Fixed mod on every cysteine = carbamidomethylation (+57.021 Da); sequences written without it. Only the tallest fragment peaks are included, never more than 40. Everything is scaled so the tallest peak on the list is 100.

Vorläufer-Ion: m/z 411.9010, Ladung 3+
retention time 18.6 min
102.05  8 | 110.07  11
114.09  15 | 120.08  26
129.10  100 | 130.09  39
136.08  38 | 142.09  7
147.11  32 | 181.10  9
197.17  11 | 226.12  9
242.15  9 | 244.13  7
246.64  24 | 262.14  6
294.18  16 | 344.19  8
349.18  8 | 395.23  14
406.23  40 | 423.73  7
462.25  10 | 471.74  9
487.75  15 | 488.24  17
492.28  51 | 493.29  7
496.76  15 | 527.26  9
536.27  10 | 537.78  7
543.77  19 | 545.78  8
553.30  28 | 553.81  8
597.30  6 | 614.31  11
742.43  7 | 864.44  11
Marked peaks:
Imm-E	102.05
Imm-F	120.08
y1-H2O	129.10
y1-NH3	130.09
y1	147.11
internal-LQ	242.15
internal-DK	244.13
y4²⁺	246.64
y2	294.18
y3	395.23
precursor-NH3³⁺	406.23
y8-H2O²⁺	487.75
y8-NH3²⁺	488.24
y4	492.28
y8²⁺	496.76
y9²⁺	553.30
b5	614.31
y7	864.44
Possible identities: {"KLQEDKPTFK": "very strong"}
Modifications: none
Elemental formula: C56H92N14O17
Mass error: +3.8 ppm
Intensity explained: 67%
Source protein: Caldesmon (CALD1, Q05682)
Location: 450-459
Residues whose order the peaks leave open: E4-D5

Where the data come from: Source organism: Homo sapiens. Fragmentation technique: HCD.